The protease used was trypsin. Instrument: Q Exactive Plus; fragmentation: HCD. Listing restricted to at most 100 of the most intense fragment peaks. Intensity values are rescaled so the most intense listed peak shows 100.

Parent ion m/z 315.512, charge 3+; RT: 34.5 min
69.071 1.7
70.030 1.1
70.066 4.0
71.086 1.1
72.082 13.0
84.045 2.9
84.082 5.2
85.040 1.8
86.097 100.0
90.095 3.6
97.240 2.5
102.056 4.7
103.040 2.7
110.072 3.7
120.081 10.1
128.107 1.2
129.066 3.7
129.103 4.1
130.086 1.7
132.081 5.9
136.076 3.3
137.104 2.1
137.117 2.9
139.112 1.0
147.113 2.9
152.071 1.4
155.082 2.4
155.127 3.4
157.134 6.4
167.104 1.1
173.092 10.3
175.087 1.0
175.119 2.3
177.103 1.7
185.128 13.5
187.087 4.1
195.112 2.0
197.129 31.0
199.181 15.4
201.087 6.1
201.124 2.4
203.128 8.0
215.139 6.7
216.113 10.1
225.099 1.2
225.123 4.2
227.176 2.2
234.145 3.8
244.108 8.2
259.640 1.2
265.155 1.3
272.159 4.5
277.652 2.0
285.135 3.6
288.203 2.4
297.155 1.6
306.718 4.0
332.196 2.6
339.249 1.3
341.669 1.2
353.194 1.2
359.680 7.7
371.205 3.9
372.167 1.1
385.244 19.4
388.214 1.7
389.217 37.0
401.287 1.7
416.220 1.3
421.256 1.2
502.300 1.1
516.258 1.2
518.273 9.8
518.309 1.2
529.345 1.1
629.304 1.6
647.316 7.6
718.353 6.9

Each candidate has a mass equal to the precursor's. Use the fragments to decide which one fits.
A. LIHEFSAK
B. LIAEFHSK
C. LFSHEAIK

LIAEFHSK, option B. The matched b and y ions number 5 for A, 10 for B and 2 for C.

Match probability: 99%
Peak annotations: 84.045 is immonium E-H2O, 84.082 is immonium K-NH3, 86.097 is immonium L/I, 102.056 is immonium E, 110.072 is immonium H, 120.081 is immonium F, 129.103 is y1-H2O, 130.086 is y1-NH3, 147.113 is y1, 177.103 is y3-H2O++, 199.181 is a2, 227.176 is b2, 234.145 is y2, 259.640 is y4++, 353.194 is y3-H2O, 359.680 is y6++, 371.205 is y3, 372.167 is int. FHS, 416.220 is y7++, 518.273 is y4, 629.304 is y5-H2O, 647.316 is y5, 718.353 is y6